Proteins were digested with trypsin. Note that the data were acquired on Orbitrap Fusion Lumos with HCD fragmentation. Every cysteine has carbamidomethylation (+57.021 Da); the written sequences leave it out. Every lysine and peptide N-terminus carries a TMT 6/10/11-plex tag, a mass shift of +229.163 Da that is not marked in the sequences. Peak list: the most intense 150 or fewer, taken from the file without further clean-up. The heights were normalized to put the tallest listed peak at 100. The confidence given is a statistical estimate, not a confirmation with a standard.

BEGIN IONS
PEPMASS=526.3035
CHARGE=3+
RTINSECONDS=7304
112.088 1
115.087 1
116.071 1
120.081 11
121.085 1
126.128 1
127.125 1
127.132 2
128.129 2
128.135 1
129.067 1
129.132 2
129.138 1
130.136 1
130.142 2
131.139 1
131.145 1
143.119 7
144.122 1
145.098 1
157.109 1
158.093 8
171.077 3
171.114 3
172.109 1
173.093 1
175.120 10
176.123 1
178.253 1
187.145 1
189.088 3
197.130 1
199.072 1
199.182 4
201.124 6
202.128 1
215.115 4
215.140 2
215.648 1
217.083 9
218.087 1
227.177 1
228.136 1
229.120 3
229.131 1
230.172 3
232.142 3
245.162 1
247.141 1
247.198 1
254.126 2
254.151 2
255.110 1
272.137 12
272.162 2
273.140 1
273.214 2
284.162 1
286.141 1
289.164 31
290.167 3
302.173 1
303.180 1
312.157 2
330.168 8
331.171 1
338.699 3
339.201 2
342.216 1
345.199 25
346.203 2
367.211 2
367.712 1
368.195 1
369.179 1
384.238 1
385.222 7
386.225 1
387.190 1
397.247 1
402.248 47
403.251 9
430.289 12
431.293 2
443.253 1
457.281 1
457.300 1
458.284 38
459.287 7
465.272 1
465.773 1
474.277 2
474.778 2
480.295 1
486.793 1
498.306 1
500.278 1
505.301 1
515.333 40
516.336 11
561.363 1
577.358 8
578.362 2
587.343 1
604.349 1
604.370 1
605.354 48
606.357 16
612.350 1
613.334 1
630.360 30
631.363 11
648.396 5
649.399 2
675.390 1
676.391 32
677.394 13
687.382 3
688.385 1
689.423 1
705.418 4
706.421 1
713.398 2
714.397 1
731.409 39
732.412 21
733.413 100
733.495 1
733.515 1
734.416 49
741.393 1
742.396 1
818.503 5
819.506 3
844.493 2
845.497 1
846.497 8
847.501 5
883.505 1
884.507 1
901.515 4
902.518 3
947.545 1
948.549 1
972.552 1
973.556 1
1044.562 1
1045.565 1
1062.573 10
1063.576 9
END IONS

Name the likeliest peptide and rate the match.
DIFAGITDIIGGR (0.99)

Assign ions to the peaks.
imm. R-NH3 at 112.088, imm. F at 120.081, imm. F isotope at 121.085, reporter at 126.128, reporter at 127.125, reporter at 127.132, reporter at 128.129, reporter at 128.135, int AG at 129.067, reporter at 129.132, reporter at 129.138, reporter at 130.136, reporter at 130.142, reporter at 131.139, reporter at 131.145, int GI-CO at 143.119, int GI-CO isotope at 144.122, y1-H2O at 157.109, y1-NH3 at 158.093, int GI at 171.114, y1 at 175.120, y1 isotope at 176.123, int IT-CO at 187.145, int TD-CO at 189.088, int IT-H2O at 197.130, int TD-H2O at 199.072, int II-CO at 199.182, int DI-CO at 201.124, int DI-CO isotope at 202.128, y2-NH3 at 215.115, int IT at 215.140, int TD at 217.083, int TD isotope at 218.087, int II at 227.177, int IGG at 228.136, int DI at 229.120, whole tag at 230.172, y2 at 232.142, int GIT-H2O at 254.151, y3-NH3 at 272.137, int GIT at 272.162, y3-NH3 isotope at 273.140, y3 at 289.164, y3 isotope at 290.167, int ITD-H2O at 312.157, int ITD at 330.168, int ITD isotope at 331.171, b1 at 345.199, b1 isotope at 346.203, y4-H2O at 384.238, y4-NH3 at 385.222, y4-NH3 isotope at 386.225, int GITD at 387.190, y4 at 402.248, y4 isotope at 403.251, a2 at 430.289, a2 isotope at 431.293, int ITDI at 443.253, b2 at 458.284, b2 isotope at 459.287, y5-NH3 at 498.306, y5 at 515.333, y5 isotope at 516.336, a3 at 577.358, a3 isotope at 578.362, b3-H2O at 587.343, b3 at 605.354, b3 isotope at 606.357, y6-H2O at 612.350, y6-NH3 at 613.334, y6 at 630.360, y6 isotope at 631.363, a4 at 648.396, a4 isotope at 649.399, b4 at 676.391, b4 isotope at 677.394, a5 at 705.418, a5 isotope at 706.421, y7-H2O at 713.398, y7-H2O isotope at 714.397, y7 at 731.409, y7 isotope at 732.412, b5 at 733.413, b5 isotope at 734.416, a6 at 818.503, a6 isotope at 819.506, y8 at 844.493, y8 isotope at 845.497, b6 at 846.497, b6 isotope at 847.501, y9-H2O at 883.505, y9-H2O isotope at 884.507, y9 at 901.515, y9 isotope at 902.518, b7 at 947.545, b7 isotope at 948.549, y10 at 972.552, y10 isotope at 973.556, b8-H2O at 1044.562, b8-H2O isotope at 1045.565, b8 at 1062.573, b8 isotope at 1063.576

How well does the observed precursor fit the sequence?
m/z (calc) = 526.3014; error = +4.0 ppm.

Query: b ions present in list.
b1, b2, b3, b4, b5, b6, b7 and b8.

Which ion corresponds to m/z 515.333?
m/z 515.333: y5, the last 5 residues (IIGGR), charge 1+.